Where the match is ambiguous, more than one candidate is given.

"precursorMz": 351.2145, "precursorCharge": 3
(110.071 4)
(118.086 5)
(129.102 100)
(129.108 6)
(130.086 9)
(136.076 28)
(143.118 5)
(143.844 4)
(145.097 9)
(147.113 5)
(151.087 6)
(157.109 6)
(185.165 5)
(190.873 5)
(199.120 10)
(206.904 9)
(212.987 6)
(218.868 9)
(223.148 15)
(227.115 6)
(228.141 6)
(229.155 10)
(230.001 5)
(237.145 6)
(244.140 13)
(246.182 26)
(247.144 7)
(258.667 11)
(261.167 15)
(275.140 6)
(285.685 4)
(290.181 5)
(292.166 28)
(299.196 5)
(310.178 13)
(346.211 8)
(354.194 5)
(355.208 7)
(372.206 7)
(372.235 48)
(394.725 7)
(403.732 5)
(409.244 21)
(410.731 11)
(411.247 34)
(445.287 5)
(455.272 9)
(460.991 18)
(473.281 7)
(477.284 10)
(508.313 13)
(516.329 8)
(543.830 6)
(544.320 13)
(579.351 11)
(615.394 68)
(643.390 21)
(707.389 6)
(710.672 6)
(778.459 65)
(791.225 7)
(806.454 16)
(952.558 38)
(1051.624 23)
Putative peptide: RSKTAVYKV
Conf.: 99%
From protein: Caveolae-associated protein 1 (CAVIN1, Q6NZI2) | Neutral mass: 1050.622 Da | Order taken from the database: R1-S2
Annotated peaks: a6 = 615.394 | a7 = 778.459 | b3 = 372.235 | immonium Y = 136.076 | y2 = 246.182 | parent = 1051.624 | y3 = 409.244 | b6 = 643.390 | b7 = 806.454 | y4 = 508.313 | b2 = 244.140 | b5 = 544.320 | y5 = 579.351 | y2-NH3 = 229.155 | b4-H2O = 455.272 | a5 = 516.329 | b4 = 473.281 | b3-NH3 = 355.208 | b7-H2O^2 = 394.725 | b4^2 = 237.145 | b4-H2O^2 = 228.141 | b2-NH3 = 227.115 | b7^2 = 403.732 | y1 = 118.086 | a4 = 445.287 | y5^2 = 290.181

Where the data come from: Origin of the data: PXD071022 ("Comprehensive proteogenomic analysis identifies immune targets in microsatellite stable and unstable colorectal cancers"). The material is from Homo sapiens. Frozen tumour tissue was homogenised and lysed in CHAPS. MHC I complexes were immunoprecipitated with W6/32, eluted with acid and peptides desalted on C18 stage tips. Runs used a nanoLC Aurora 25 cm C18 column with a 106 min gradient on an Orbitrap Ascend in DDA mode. Conditions of this sample: material: primary tumor tissue (colon); clinical group: colorectal adenocarcinoma; extract: HLA class I peptides (W6/32 immunoprecipitation). Note that the peptides were measured with no protease digestion. Measurements were performed with Orbitrap Ascend as the instrument.